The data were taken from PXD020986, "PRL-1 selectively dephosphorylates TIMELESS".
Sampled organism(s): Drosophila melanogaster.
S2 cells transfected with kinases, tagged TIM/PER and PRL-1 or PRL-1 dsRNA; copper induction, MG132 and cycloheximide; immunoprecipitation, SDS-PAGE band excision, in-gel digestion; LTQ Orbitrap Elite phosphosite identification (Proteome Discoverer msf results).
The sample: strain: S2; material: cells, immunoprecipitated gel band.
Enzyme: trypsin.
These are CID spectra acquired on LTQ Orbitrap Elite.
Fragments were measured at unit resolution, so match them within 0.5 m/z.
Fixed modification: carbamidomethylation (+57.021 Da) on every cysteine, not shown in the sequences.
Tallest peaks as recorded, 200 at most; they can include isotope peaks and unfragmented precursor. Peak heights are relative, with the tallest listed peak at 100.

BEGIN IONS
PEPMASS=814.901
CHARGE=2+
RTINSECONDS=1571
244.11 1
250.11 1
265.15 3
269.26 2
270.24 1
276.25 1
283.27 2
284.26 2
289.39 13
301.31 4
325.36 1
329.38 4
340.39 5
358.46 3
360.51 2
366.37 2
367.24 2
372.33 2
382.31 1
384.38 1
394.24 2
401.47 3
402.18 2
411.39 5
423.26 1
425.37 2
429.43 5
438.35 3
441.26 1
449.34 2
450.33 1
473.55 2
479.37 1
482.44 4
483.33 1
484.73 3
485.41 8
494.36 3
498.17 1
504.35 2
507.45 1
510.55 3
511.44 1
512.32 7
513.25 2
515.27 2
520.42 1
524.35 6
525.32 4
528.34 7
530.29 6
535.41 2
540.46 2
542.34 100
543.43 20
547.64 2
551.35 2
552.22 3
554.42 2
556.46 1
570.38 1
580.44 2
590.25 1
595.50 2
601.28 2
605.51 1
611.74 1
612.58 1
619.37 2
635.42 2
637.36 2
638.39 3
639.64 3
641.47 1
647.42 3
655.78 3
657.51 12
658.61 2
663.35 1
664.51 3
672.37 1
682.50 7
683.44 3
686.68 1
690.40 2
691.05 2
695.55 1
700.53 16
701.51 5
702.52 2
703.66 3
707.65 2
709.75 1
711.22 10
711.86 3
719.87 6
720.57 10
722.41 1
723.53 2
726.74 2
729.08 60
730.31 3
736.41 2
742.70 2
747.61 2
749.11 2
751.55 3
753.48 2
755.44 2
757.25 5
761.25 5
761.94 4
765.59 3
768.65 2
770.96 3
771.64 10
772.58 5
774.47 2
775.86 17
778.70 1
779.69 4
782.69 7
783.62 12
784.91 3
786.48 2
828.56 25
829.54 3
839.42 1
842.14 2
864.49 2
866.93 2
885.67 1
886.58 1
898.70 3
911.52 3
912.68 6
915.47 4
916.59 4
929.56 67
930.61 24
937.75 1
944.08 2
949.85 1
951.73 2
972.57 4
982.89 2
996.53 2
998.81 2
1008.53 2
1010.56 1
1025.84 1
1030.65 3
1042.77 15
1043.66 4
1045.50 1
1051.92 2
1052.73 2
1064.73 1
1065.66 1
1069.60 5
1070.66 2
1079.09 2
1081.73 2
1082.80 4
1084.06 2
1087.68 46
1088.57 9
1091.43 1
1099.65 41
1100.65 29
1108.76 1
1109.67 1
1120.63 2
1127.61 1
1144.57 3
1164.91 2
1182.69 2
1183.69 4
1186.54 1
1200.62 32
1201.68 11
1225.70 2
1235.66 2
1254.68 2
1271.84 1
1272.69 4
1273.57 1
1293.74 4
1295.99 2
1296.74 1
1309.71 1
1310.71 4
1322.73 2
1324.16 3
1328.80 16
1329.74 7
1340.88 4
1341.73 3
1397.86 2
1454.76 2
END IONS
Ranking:
  GDKGATGLTGNDGPVGGR, probability 0.99
Modified residues: none | Explained intensity: 64% | Backbone bonds with an ion: 14 of 17 | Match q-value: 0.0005
Explained peaks: 542.34 y6+, 929.56 y10+, 729.08 y16++, 1087.68 b12+, 1099.65 y12+, 1200.62 y13+, 1100.65 y12+ M+1, 828.56 y9+, 930.61 y10+ M+1, 543.43 y6+ M+1, 700.53 b8+, 1328.80 y15+, 1042.77 y11+, 289.39 y3+, 657.51 y7+, 783.62 b9-H2O+, 1201.68 y13+ M+1, 771.64 y8+, 1088.57 b12+ M+1, 485.41 y5+, 1329.74 y15+ M+1, 682.50 b8-H2O+, 512.32 b6-H2O+, 772.58 y8+ M+1, 1069.60 b12-H2O+, 411.39 b5-H2O+, 701.51 b8+ M+1, 340.39 b4-H2O+, 429.43 b5+, 1340.88 b15+, 1183.69 y13-NH3+, 1043.66 y11+ M+1, 972.57 b11+, 301.31 b3+, 1341.73 b15+ M+1, 358.46 b4+, 829.54 y9+ M+1, 1144.57 b13+, 1397.86 b16+, 284.26 b3-NH3+, 753.48 y8-H2O+, 658.61 y7+ M+1, 1182.69 y13-H2O+, 1081.73 y12-H2O+, 513.25 b6-H2O+ M+1